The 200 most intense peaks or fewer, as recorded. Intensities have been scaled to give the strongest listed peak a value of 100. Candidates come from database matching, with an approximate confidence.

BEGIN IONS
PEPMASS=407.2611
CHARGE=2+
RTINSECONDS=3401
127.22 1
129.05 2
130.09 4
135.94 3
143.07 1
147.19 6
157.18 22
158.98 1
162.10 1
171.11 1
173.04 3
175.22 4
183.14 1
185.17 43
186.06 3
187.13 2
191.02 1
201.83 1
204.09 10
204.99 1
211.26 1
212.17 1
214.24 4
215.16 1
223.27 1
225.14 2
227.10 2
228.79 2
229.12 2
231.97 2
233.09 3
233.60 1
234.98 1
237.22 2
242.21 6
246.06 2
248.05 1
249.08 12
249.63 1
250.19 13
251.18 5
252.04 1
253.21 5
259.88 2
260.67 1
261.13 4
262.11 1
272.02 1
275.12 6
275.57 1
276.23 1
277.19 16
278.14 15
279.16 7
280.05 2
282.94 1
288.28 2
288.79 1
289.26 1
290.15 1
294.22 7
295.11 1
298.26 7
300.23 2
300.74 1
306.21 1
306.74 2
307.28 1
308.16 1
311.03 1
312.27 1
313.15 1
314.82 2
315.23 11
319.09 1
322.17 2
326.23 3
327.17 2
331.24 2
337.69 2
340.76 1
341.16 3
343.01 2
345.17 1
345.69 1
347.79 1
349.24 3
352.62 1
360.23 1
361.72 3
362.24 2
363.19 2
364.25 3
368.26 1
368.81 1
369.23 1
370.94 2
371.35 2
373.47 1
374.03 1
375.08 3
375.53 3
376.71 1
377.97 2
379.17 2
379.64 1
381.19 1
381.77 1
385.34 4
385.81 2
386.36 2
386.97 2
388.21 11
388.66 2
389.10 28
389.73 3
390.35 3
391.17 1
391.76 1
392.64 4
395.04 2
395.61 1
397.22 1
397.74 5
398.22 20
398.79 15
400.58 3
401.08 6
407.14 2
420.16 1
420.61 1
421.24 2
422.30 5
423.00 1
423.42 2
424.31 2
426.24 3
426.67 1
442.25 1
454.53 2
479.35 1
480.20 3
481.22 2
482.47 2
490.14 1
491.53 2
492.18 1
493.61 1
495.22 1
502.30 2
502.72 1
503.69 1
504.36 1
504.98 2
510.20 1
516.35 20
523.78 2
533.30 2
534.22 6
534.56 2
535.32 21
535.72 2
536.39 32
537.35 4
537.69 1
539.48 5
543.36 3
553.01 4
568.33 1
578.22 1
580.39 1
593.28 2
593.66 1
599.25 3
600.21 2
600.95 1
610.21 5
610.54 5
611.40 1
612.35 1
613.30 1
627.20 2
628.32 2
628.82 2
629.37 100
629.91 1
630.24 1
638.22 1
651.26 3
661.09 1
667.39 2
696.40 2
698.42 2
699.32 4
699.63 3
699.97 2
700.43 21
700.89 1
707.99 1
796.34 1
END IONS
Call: LALQLAGK, 99%
Modified residues: none; Mass error: -5.3 ppm; Intensity explained: 36%; Bonds covered: 7 of 7; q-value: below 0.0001; Source protein: Uncharacterized protein (AB1Y20_022536, A0AB34JJ51); Protein positions: 276-283; Organism: Prymnesium parvum; Order taken from the database: none
Labelled peaks: 129.05: y1-H2O, 130.09: y1-NH3, 147.19: y1, 157.18: a2, 185.17: b2, 204.09: y2, 275.12: y3, 298.26: b3, 315.23: y6++, 388.21: y4, 398.22: precursor-H2O++, 426.24: b4, 516.35: y5, 629.37: y6, 700.43: y7

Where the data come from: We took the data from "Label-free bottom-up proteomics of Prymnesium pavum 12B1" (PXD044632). The sample analysed here came from Prymnesium parvum. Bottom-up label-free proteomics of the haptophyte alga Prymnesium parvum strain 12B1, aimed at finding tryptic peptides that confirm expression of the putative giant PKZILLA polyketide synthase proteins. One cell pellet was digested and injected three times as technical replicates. Recorded for this sample: strain: 12B1; material: lyophilized cell pellet; extract: tryptic peptides (urea/SDS lysate). The proteins were cleaved with trypsin. Which instrument and fragmentation? Orbitrap Fusion and CID. Fragment masses are of low resolution, good to about 0.5 m/z.